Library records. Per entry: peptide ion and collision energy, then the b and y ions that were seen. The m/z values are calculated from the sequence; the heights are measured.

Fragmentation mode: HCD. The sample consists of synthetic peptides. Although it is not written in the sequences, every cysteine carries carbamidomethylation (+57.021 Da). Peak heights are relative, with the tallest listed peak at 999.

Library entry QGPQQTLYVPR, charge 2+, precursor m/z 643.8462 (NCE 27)
175.119	60	y1
186.087	50	b2
272.172	999	y2
283.140	240	b3
371.240	430	y3
411.199	130	b4
502.780	10	y8 2+
534.303	500	y4
539.257	30	b5
551.306	699	y9 2+
579.817	100	y10 2+
640.305	20	b6
647.388	390	y5
748.435	669	y6
753.389	10	b7
876.494	380	y7
916.452	20	b8
1004.552	70	y8
1015.521	40	b9
1101.605	120	y9
1158.627	40	y10

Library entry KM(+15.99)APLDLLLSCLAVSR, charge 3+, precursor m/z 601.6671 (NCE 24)
175.119	50	y1
262.151	220	y2
336.673	30	b6 2+
347.175	40	b3
353.189	80	y6 2+
361.219	300	y3
393.215	220	b7 2+
396.705	160	y7 2+
432.257	400	y4
449.757	380	b8 2+
453.247	190	y8 2+
506.299	270	b9 2+
509.789	40	y9 2+
545.341	310	y5
549.815	180	b10 2+
557.312	20	b5
629.830	60	b11 2+
672.339	200	b6
686.372	80	b12 2+
705.371	430	y6
721.891	90	b13 2+
771.425	40	b14 2+
785.423	669	b7
792.403	999	y7
814.941	10	b15 2+
898.507	579	b8
905.487	470	y8
1011.591	100	b9
1018.571	40	y9
1098.623	30	b10

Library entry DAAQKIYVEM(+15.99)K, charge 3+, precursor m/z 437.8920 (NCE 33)
147.113	416	y1
187.071	999	b2
212.099	55	y3 2+
258.108	194	b3
294.148	666	y2
386.167	166	b4
423.191	361	y3
463.754	194	y7 2+
514.262	111	b5
522.259	472	y4
527.784	55	y8 2+
563.302	194	y9 2+
627.346	250	b6
685.323	666	y5
790.409	55	b7
798.407	389	y6
926.502	250	y7

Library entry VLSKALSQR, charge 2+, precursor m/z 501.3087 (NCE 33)
175.119	110	y1
213.160	210	b2
300.192	40	b3
303.178	30	y2
351.716	140	y6 2+
390.210	150	y3
395.233	400	y7 2+
451.775	320	y8 2+
499.324	50	b5
503.294	300	y4
574.331	729	y5
612.408	10	b6
702.426	210	y6
789.458	999	y7
902.542	70	y8

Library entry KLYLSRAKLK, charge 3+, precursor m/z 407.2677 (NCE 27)
147.113	100	y1
242.186	40	b2
260.197	40	y2
408.277	60	y7 2+
416.756	20	b7 2+
480.803	170	b8 2+
489.808	669	y8 2+
537.345	270	b9 2+
546.350	999	y9 2+
702.462	50	y6
815.546	90	y7
832.504	160	b7
978.609	30	y8

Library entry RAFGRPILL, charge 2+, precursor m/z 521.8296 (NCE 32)
132.102	222	y1
228.146	74	b2
245.186	518	y2
294.672	481	b5 2+
375.214	74	b3
399.740	222	b7 2+
432.235	148	b4
455.323	222	y4
456.282	444	b8 2+
588.336	185	b5
668.445	148	y6
815.514	444	y7
886.551	999	y8

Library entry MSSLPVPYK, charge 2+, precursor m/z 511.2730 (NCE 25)
147.113	70	y1
219.080	350	b2
302.179	170	y5 2+
306.112	140	b3
310.176	20	y2
407.229	440	y3
419.196	50	b4
603.350	999	y5
615.317	20	b6
716.434	110	y6
803.466	739	y7
890.498	789	y8

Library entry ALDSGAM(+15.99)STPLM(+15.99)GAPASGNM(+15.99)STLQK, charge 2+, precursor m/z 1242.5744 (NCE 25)
275.171	65	y2
388.255	43	y3
489.303	43	y4
515.246	43	b6
576.335	43	y5
662.281	109	b7
723.371	43	y6
749.313	65	b8
817.897	43	y16 2+
850.361	304	b9
894.435	109	y8
981.467	195	y9
985.455	87	y19 2+
1020.974	65	y20 2+
1049.484	43	y21 2+
1052.504	22	y10
1060.498	65	b11
1093.000	109	y22 2+
1149.557	999	y11
1207.533	109	b12
1220.594	87	y12
1264.555	43	b13
1277.615	239	y13
1335.592	348	b14
1424.651	130	y14
1503.682	87	b16
1634.788	717	y16
1735.835	65	y17
1822.867	65	y18

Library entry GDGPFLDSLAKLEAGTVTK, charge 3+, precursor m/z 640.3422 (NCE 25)
147.113	20	y1
173.056	130	b2
230.077	60	b3
248.160	40	y2
327.130	20	b4
409.735	20	y8 2+
473.782	110	y9 2+
474.198	40	b5
505.298	80	y5
509.301	70	y10 2+
565.843	40	y11 2+
576.335	180	y6
587.282	60	b6
609.359	240	y12 2+
666.872	999	y13 2+
705.378	140	y7
723.414	749	y14 2+
796.948	539	y15 2+
818.462	110	y8
845.475	240	y16 2+
873.985	390	y17 2+
973.463	20	b10
1017.594	20	y10

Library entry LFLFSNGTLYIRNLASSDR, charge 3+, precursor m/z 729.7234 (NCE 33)
175.119	200	y1
261.160	659	b2
374.244	140	b3
459.741	20	y8 2+
464.210	20	y4
535.247	30	y5
597.815	50	y10 2+
654.357	60	y11 2+
704.881	40	y12 2+
733.392	150	y13 2+
762.374	20	y7
790.413	230	y14 2+
833.929	829	y15 2+
907.463	999	y16 2+
964.005	819	y17 2+
1037.539	100	y18 2+